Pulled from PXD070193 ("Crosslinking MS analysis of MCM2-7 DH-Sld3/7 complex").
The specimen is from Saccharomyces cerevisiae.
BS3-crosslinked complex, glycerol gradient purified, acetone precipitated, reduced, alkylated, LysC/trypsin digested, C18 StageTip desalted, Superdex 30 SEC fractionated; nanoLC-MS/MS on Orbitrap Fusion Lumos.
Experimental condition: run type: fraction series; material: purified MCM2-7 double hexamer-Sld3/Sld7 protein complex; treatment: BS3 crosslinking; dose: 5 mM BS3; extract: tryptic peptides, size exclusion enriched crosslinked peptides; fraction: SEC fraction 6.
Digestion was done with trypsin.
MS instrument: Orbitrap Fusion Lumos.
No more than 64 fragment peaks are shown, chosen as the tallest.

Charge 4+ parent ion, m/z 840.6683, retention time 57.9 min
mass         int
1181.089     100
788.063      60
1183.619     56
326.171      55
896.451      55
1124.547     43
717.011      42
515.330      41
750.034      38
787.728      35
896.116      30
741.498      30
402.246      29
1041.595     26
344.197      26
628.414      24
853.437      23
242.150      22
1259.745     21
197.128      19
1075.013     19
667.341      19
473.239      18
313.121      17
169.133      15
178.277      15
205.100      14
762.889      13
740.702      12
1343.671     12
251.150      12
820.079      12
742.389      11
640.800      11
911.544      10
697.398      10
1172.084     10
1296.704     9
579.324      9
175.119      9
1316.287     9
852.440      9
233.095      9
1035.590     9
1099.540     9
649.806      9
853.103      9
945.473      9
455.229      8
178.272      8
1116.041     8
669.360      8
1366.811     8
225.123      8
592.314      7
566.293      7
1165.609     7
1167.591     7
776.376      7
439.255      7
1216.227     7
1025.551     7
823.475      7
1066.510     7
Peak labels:
251.150,b2
313.121,y2
326.171,int PVE
439.255,int LPVE
473.239,int PVEF
579.324,b5
717.011,b18(3+)
742.389,b6
750.034,b19(3+)
787.728,b20(3+)
788.063,b20(3+) M+1
820.079,b21(3+)
852.440,b14(2+)
853.103,b22(3+)
853.437,b22(3+) M+1
896.116,b23(3+)
896.451,b23(3+) M+1
1075.013,b18(2+)
1099.540,b9
1116.041,b19-NH3(2+)
1124.547,b19(2+)
1172.084,b20-H2O(2+)
1181.089,b20(2+)
1343.671,b23(2+)
Rank 1: HLTNLYLEDKPEHISQDDVLPVEFLTMY
Estimated confidence: 90%
Modified residues: none
Matched intensity: 53%
Cleavages seen: 12 of 27
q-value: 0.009
Taxon: Saccharomyces cerevisiae
Measured neutral mass: 3358.644 Da